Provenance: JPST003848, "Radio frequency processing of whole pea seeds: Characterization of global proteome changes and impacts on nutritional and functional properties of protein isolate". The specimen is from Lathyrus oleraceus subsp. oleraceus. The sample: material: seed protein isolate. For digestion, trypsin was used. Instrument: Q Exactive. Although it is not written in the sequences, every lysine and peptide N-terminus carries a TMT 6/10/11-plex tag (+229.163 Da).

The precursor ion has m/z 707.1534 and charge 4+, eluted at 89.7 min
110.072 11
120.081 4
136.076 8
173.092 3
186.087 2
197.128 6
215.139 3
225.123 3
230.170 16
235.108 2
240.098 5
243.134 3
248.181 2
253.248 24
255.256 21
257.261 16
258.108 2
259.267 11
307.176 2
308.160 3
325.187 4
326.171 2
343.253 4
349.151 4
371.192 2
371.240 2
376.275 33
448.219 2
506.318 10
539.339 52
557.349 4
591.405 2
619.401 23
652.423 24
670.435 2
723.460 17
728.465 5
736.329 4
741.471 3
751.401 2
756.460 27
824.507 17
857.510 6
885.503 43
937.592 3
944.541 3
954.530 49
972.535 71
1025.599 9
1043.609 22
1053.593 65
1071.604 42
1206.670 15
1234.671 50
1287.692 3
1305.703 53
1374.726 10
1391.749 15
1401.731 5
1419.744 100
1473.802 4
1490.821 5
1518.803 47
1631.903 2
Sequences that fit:
1. LYLHESVYANVLEQLTALYK - almost certain, 99%
Modifications: only the fixed ones | Theoretical neutral mass: 2824.5781 Da | Precursor mass error: +2.3 ppm | Backbone bonds with an ion: 18 of 19 | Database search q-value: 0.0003 | Observed mass: 2824.584 Da | Order not shown by the fragments: E13-Q14
Identified fragments: {"H immonium": 110.072, "Y immonium": 136.076, "int(TA)": 173.092, "int(AN)": 186.087, "int(LT-H2O)": 197.128, "int(LT)": 215.139, "int(LE-H2O)": 225.123, "tag ion": 230.170, "int(YA)": 235.108, "int(EQ-H2O)": 240.098, "int(LE)": 243.134, "int(EQ)": 258.108, "b1": 343.253, "int(YAN)": 349.151, "int(LEQ)": 371.192, "y1": 376.275, "int(VYAN)": 448.219, "b2": 506.318, "y2": 539.339, "a3": 591.405, "b3": 619.401, "y3": 652.423, "y4": 723.460, "a4": 728.465, "b11-NH3²⁺": 751.401, "b4": 756.460, "y5": 824.507, "a5": 857.510, "b5": 885.503, "y6": 937.592, "a6": 944.541, "b6-H2O": 954.530, "b6": 972.535, "a7": 1043.609, "b7-H2O": 1053.593, "b7": 1071.604, "a8": 1206.670, "b8": 1234.671, "b9-H2O": 1287.692, "b9": 1305.703, "a10": 1391.749, "b10-H2O": 1401.731, "b10": 1419.744, "a11": 1490.821, "b11": 1518.803, "b12": 1631.903}